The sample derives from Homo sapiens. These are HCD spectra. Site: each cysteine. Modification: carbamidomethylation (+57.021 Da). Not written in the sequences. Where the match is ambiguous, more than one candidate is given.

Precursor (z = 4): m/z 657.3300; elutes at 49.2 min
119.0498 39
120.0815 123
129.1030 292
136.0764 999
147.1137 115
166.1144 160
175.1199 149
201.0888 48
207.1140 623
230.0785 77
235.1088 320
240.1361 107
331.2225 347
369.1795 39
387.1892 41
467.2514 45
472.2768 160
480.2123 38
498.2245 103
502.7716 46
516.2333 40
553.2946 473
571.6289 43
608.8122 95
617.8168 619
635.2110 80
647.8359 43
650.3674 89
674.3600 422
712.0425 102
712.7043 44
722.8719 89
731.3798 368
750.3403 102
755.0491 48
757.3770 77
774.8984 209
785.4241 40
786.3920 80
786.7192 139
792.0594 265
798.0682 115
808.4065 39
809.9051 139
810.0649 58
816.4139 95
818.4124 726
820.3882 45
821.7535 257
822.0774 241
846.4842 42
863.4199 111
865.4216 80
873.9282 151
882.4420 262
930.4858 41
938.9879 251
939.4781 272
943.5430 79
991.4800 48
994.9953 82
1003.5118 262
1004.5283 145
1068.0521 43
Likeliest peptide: YAEEKEIQSSNLETAMSVIGDRR - secure
PTMs: none | Elemental formula: C109H180N32O41S | Error: +7.8 ppm | Share of listed intensity explained: 73% | Cleavages seen: 17 of 22 | Source protein: Huntingtin-interacting protein K (HYPK, Q9NX55) | Residues: 41-63 | Taxon: Homo sapiens | Measured neutral mass: 2625.291 Da
Peak labels: 175.1199: y_1 +R, 331.2225: y_2 +R, 166.1144: y_2++, 467.2514: y_8++, 1004.5283: y_9 +A, 502.7716: y_9++, 553.2946: y_10++ +T, 617.8168: y_11++ +E, 674.3600: y_12++ +L, 731.3798: y_13++ +N, 774.8984: y_14++ +S, 818.4124: y_15++ +S, 882.4420: y_16++ +Q, 938.9879: y_17++ +I, 1003.5118: y_18++ +E, 712.0425: y_19+++ +K, 755.0491: y_20+++ +E, 798.0682: y_21+++ +E, 821.7535: y_22+++ +A, 235.1088: b_2 +YA, 750.3403: b_6, 863.4199: b_7 +I, 991.4800: b_8 +Q, 785.4241: y_7-NH3, 608.8122: y_11-H2O++, 722.8719: y_13-NH3++, 809.9051: y_15-NH3++, 873.9282: y_16-NH3++, 994.9953: y_18-NH3++, 207.1140: a_2, 201.0888: AE internal, 369.1795: EEK-H2O internal, 387.1892: EEK internal, 516.2333: EEKE internal, 136.0764: immonium Y